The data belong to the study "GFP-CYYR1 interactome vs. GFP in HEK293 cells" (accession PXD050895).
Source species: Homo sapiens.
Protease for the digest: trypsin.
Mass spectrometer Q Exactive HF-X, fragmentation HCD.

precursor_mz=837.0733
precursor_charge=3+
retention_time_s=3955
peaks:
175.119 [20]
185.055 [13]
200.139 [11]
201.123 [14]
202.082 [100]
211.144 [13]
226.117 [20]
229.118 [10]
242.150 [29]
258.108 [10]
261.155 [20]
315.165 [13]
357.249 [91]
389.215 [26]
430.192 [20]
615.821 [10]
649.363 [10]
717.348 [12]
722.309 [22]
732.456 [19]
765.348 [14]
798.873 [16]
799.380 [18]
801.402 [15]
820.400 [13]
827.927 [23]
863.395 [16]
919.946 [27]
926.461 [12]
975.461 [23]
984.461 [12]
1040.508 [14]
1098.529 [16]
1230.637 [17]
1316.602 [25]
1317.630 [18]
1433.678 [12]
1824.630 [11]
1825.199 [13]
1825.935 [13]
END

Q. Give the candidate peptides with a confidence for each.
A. SNLDLQLEYGQGHQGGYFLGANK, probability 0.99

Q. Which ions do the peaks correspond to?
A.
| m/z | ion |
|---|---|
| 185.055 | b2-NH3 |
| 201.123 | internal-LD-CO |
| 202.082 | b2 |
| 229.118 | internal-LD |
| 242.150 | internal-LQ |
| 261.155 | y2 |
| 315.165 | b3 |
| 389.215 | y4 |
| 430.192 | b4 |
| 649.363 | y6 |
| 717.348 | y14++ |
| 798.873 | y15++ |
| 799.380 | y15++ isotope |
| 863.395 | y16++ |
| 919.946 | y17++ |
| 926.461 | y9 |
| 975.461 | y18-NH3++ |
| 1040.508 | y19++ |
| 1433.678 | y14 |

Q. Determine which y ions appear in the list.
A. y2, y4, y6, y9, y14, y15, y16, y17 and y19.

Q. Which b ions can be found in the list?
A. b2, b3 and b4.

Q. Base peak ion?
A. Peak at m/z 202.082, assigned b2: the first 2 residues (SN), charge 1+.

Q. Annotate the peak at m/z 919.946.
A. Identity of m/z 919.946: y17++ - the last 17 residues (LEYGQGHQGGYFLGANK), charge 2+.